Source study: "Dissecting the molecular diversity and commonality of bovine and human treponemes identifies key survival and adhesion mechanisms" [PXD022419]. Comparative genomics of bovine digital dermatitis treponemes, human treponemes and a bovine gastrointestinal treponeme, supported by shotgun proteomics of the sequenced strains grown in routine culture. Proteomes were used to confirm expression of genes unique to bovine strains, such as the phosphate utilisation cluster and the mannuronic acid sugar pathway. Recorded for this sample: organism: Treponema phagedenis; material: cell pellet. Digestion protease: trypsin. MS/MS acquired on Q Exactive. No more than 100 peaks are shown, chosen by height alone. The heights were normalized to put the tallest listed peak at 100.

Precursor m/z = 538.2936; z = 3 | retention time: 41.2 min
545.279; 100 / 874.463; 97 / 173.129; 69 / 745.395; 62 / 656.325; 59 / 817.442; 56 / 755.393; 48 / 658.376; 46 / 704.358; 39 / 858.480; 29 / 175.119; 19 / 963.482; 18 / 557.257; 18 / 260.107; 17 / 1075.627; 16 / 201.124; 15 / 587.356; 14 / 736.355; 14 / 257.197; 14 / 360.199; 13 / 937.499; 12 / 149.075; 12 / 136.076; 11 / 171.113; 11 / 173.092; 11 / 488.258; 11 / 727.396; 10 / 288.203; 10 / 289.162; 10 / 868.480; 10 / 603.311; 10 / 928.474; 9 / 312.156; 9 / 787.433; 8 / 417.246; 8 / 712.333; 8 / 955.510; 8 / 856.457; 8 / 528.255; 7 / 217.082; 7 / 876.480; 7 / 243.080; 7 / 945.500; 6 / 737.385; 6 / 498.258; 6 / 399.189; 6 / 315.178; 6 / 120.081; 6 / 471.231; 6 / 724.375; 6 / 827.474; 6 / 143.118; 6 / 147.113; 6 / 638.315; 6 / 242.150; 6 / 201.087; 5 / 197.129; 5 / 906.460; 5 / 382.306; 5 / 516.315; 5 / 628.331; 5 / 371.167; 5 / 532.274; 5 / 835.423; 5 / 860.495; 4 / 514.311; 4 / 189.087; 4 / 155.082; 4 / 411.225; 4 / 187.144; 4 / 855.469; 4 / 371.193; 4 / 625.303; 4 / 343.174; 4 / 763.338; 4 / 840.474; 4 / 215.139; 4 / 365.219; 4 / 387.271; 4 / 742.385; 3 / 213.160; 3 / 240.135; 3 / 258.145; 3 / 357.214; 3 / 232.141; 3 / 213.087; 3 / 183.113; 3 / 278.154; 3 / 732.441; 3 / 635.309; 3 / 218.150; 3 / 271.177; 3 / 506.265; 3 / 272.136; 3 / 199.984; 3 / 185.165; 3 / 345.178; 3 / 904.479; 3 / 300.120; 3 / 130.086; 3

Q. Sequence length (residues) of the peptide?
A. 16 residues.

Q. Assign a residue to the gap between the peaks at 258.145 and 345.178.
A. Taking the difference yields 87.033, in agreement with serine (S), residue mass 87.032.

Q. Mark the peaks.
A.
175.119 → y1
232.141 → y2
289.162 → y3
360.199 → y4
488.258 → y5
545.279 → y6
745.395 → y8
858.480 → y9
258.145 → b2
345.178 → b3
173.092 → b3^2+
557.257 → b5
656.325 → b6
755.393 → b7
868.480 → b8
955.510 → b9
272.136 → y3-17
343.174 → y4-17
471.231 → y5-17
528.255 → y6-17
840.474 → y9-18
240.135 → b2-18
638.315 → b6-18
737.385 → b7-18
937.499 → b9-18
628.331 → a6
727.396 → a7
143.118 → internal IG-28
171.113 → internal IG
173.129 → internal LS-28
183.113 → internal LS-18
185.165 → internal VL-28
189.087 → internal ES-28
201.124 → internal LS
213.087 → internal PD
213.160 → internal VL
217.082 → internal ES
300.120 → internal SPD
312.156 → internal PDV
399.189 → internal SPDV
411.225 → internal PDVV

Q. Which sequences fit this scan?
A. KESPDVVLSIGQAGGR, probability 0.99
Likely also present: MQITADELR/2 at m/z 538.77, with b2 260.107, y2 288.203, y3 417.246, y4 532.274, y5 603.311, y6 704.358, y7 817.442, y8 945.500